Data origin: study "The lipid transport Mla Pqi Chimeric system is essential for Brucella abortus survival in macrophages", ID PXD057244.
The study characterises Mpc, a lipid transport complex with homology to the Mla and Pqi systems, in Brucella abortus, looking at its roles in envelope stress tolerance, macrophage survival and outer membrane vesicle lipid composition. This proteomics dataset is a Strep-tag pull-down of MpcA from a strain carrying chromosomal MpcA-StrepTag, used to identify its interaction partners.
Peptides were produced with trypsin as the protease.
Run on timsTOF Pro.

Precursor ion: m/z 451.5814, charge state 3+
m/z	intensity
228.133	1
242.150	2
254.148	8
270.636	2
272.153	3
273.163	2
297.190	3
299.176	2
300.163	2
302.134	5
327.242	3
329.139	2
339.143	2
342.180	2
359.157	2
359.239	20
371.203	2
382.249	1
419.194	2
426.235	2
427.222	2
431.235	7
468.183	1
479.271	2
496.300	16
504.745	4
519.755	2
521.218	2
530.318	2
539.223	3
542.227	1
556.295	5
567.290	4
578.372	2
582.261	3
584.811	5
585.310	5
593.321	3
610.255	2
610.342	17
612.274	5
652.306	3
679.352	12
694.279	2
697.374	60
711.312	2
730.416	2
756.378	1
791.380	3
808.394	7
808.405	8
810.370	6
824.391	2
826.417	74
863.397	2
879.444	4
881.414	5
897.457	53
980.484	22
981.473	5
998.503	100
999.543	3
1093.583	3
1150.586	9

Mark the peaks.
b3: 242.150
int(TAE): 302.134
int(SNH): 339.143
y3: 359.239
y10(3+): 371.203
int(ESNH): 468.183
y4-NH3: 479.271
y4: 496.300
y10(2+): 556.295
y11(2+): 584.811
y11(2+) 13C: 585.310
y5-NH3: 593.321
y5: 610.342
y6: 697.374
y7-H2O: 808.405
y7: 826.417
y8-H2O: 879.444
y8: 897.457
y9-H2O: 980.484
y9-NH3: 981.473
y9: 998.503
y10-H2O: 1093.583
y11-H2O: 1150.586

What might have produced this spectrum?
AIGITAESNHALR
Certainty: 99%
Lower-ranked matches: none